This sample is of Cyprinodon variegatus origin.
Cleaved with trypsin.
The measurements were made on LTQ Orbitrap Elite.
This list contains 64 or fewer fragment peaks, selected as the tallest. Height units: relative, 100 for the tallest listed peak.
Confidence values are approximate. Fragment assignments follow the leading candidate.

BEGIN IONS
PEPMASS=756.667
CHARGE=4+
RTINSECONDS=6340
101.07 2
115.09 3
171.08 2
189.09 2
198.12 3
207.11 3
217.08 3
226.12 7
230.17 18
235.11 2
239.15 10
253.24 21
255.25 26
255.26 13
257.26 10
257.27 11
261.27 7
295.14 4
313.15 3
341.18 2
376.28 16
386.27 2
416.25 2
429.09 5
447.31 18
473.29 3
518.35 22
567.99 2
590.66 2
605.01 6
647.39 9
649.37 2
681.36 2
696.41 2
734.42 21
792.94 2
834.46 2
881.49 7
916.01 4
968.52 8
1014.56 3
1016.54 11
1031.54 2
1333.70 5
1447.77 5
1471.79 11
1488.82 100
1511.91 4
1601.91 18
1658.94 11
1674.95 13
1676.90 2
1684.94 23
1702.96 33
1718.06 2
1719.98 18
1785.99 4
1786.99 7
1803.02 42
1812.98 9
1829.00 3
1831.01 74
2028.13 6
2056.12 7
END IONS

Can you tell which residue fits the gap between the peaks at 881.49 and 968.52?
That is a gap of 87.03, so it matches serine (S) (residue mass 87.03).

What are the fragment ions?
b8: 1488.82
b11: 1831.01
a11: 1803.02
b10: 1702.96
b10-18: 1684.94
y3: 518.35
y5: 734.42
b9: 1601.91
y2: 447.31
whole tag: 230.17
y1: 376.28
a10: 1674.95
b8-17: 1471.79
b6: 1016.54
y4: 647.39
y7: 968.52
b13: 2056.12
internal-QP: 226.12
y6: 881.49
a13: 2028.13
b11(2+): 916.01
internal-PQS-18: 295.14
internal-QP-28: 198.12
internal-SE: 217.08
internal-SF-28: 207.11
internal-PQS: 313.15
internal-DK(+229.16): 473.29
Q immonium: 101.07
b1: 386.27
internal-SE-28: 189.09
internal-SF: 235.11
b9-17(2+): 792.94

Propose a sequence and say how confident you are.
(+229.16)-RIWSEDK(+229.16)DITQPQSFSEAAK(+229.16) (99%)

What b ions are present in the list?
b1, b6, b8, b9, b10, b11 and b13.

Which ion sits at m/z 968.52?
The peak at m/z 968.52 comes from y7, that is, the last 7 residues (SFSEAAK), charge 1+.

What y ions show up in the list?
y1, y2, y3, y4, y5, y6 and y7.